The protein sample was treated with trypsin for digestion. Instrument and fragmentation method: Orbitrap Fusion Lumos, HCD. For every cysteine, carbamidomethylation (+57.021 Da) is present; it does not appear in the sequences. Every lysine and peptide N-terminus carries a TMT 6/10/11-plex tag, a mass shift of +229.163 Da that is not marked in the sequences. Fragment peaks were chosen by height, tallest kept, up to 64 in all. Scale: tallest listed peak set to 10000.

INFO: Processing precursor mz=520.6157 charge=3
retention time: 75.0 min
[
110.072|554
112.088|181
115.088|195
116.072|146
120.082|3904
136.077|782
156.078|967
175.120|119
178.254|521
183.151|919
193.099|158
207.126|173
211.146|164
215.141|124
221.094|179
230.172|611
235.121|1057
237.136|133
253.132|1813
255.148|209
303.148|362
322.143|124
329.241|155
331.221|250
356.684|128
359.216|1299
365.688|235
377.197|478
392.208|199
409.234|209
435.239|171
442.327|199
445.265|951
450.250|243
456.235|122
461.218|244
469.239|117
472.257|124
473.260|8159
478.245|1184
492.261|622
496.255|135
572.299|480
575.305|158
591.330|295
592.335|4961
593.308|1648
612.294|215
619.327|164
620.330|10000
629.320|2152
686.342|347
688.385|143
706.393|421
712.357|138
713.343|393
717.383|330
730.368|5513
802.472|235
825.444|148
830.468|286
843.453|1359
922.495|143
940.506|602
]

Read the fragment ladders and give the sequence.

Precursor: m/z 520.6157; charge: 3+; neutral mass: 1558.825 Da.

y series, reading in from the C-terminus, initial value water plus a proton (19.018):
y1 156.078: +137.060 = H
y2 253.132: +97.054 = P
y3 409.234: +156.102 = R
y4 572.299: +163.065 = Y
y5 629.320: +57.021 = G
y6 730.368: +101.048 = T
y7 843.453: +113.085 = L/I
y8 940.506: +97.053 = P
Intact peptide (MH+) less the final y ion: 619.33 = a gap that this step does not resolve

In the b series, reading runs from the N-terminus and begins at a proton (1.007):
b1 359.216: +358.209 = E with the terminal +229.16
b2 473.260: +114.044 = N
b3 620.330: +147.070 = F
b4 717.383: +97.053 = P
b5 830.468: +113.085 = L/I

Calculated mass 1558.810 Da; matched peptide ENFPITGYRPH. The mass differences alone cannot distinguish L from I.

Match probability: 0.99
Interpreted peaks: 156.078 y1, 253.132 y2, 409.234 y3, 572.299 y4, 629.320 y5, 730.368 y6, 365.688 y6^2, 843.453 y7, 940.506 y8, 359.216 b1, 473.260 b2, 620.330 b3, 717.383 b4, 830.468 b5, 235.121 y2-H2O, 392.208 y3-NH3, 612.294 y5-NH3, 712.357 y6-H2O, 713.343 y6-NH3, 356.684 y6-H2O^2, 825.444 y7-H2O, 922.495 y8-H2O, 456.235 b2-NH3, 331.221 a1, 445.265 a2, 592.335 a3, 802.472 a5, 183.151 PI-CO internal, 193.099 GY-CO internal, 211.146 PI internal, 215.141 IT internal, 221.094 GY internal, 322.143 TGY internal, 377.197 GYR internal, 472.257 NFPI internal, 478.245 TGYR internal, 688.385 PITGYR internal, 110.072 immonium H, 112.088 immonium R-NH3, 120.082 immonium F, 136.077 immonium Y, 230.172 intact tag